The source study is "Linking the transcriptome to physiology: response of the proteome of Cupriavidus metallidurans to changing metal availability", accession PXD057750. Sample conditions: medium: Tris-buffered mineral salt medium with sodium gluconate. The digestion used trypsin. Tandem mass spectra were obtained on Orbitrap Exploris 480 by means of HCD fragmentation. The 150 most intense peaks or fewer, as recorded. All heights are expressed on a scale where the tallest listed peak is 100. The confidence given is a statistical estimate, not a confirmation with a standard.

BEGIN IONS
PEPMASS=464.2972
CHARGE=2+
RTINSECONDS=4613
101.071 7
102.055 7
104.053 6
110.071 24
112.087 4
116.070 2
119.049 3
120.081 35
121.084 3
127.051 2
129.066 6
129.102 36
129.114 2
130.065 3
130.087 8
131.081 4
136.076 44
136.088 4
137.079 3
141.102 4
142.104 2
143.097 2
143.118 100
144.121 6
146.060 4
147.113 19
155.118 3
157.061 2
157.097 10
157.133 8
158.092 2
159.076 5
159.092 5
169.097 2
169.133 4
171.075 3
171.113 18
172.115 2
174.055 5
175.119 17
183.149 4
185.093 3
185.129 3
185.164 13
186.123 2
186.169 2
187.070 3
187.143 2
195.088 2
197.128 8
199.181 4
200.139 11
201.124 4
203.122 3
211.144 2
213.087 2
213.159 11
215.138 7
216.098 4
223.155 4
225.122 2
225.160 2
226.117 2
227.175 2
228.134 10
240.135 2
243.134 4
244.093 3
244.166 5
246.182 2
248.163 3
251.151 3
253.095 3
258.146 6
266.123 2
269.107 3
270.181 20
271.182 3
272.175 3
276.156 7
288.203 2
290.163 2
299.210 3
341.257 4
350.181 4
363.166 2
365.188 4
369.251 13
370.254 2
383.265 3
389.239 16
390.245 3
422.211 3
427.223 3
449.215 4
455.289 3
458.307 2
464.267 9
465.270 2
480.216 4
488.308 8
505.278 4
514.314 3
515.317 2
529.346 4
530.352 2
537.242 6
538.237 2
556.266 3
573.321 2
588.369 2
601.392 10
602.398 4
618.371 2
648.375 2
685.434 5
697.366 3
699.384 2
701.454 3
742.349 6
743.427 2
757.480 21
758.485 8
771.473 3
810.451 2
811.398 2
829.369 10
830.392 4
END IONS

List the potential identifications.
GIGVLVIEK, confident, 99%

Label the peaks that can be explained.
147.113 -> y1, 276.156 -> y2, 389.239 -> y3, 488.308 -> y4, 601.392 -> y5, 757.480 -> y7, 171.113 -> b2, 228.134 -> b3, 129.102 -> y1-H2O, 130.087 -> y1-NH3, 258.146 -> y2-H2O, 143.118 -> a2, 200.139 -> a3, 455.289 -> precursor-H2O++, 270.181 -> int. IGV, 369.251 -> int. GVLV, 383.265 -> int. IGVL, 102.055 -> imm E, 144.121 -> a2 M+1, 172.115 -> b2 M+1, 271.182 -> int. IGV M+1, 370.254 -> int. GVLV M+1, 390.245 -> y3 M+1, 602.398 -> y5 M+1, 758.485 -> y7 M+1

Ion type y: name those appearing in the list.
y1, y2, y3, y4, y5 and y7.

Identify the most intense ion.
m/z 143.118 = a2; the first 2 residues (GI), charge 1+, minus CO.

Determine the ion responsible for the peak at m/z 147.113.
The signal at m/z 147.113 corresponds to y1, namely the last residue (K), charge 1+.

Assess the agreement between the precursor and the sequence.
Compared with the calculated m/z (464.2973), the error amounts to -0.2 ppm.